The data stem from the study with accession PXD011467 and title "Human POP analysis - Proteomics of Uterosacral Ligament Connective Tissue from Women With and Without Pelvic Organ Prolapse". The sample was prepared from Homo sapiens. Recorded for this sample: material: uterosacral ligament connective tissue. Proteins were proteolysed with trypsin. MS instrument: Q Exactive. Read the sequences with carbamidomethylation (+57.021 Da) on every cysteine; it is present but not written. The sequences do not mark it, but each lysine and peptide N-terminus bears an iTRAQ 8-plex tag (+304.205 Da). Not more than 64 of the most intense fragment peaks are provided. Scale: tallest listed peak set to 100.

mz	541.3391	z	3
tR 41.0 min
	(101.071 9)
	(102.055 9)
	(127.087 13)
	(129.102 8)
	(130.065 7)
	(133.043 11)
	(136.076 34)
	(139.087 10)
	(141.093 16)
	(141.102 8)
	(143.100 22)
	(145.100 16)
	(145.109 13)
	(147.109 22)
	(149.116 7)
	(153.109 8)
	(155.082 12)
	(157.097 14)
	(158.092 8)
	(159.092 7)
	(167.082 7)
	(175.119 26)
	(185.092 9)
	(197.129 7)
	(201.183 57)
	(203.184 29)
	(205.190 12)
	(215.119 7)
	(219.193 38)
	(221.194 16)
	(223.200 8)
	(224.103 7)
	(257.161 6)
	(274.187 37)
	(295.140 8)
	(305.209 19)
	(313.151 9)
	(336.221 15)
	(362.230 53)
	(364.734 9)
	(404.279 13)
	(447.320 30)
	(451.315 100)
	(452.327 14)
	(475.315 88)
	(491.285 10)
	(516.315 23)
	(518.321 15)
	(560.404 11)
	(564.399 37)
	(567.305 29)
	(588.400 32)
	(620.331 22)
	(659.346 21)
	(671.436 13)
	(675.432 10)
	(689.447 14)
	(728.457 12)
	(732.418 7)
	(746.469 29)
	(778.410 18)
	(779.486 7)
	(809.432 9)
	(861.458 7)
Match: GLLTGPSQLK (almost certain, 99%)
Error: -4.3 ppm
Backbone bonds with an ion: 8 of 9
Protein match: Phosphoglucomutase-like protein 5 (PGM5, Q15124)
Species: Homo sapiens
Measured neutral mass: 1620.995 Da
Peaks accounted for: imm Q 101.071 | y2-NH3++ 274.187 | internal PSQ-H2O 295.140 | tag ion 305.209 | internal PSQ 313.151 | b1+ 362.230 | a2+ 447.320 | y1+ 451.315 | b2+ 475.315 | a3+ 560.404 | y2+ 564.399 | b3+ 588.400 | b4-H2O+ 671.436 | y3-NH3+ 675.432 | b4+ 689.447 | b5-H2O+ 728.457 | b5+ 746.469 | y4+ 779.486